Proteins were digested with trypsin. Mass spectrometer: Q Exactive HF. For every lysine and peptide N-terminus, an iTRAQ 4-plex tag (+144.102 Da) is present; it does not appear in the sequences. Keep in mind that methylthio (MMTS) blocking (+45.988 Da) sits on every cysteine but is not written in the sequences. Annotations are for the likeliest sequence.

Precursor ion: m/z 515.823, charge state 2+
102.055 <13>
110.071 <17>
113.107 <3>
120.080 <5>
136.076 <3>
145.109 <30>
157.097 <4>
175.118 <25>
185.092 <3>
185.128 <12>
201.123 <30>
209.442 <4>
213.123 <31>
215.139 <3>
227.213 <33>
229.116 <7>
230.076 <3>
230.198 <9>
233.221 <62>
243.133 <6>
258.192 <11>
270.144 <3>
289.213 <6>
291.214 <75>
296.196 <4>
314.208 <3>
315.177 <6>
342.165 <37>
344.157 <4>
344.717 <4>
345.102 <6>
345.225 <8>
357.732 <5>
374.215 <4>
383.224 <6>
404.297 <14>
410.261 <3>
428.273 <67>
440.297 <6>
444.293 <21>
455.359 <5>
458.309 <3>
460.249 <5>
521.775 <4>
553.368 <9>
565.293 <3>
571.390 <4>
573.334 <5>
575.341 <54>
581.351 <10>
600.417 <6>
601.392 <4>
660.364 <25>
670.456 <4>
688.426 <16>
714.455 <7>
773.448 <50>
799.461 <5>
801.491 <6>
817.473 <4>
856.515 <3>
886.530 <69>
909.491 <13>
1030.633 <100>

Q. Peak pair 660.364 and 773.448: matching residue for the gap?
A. Observed 113.084, residue mass 113.084, matched to leucine or isoleucine (L/I).

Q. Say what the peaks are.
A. y1 +R 175.118, y4 +VAD 460.249, y5 +L 573.334, y6 +S 660.364, y7 +L 773.448, b1 +L 258.192, b3 +LS 458.309, b4 +L 571.390, b5 +V 670.456, b7 +AD 856.515, y3-NH3 344.157, b3-H2O 440.297, a1 230.198, parent 1030.633, tag ion 145.109

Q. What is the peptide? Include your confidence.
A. LLSLVADR (99%)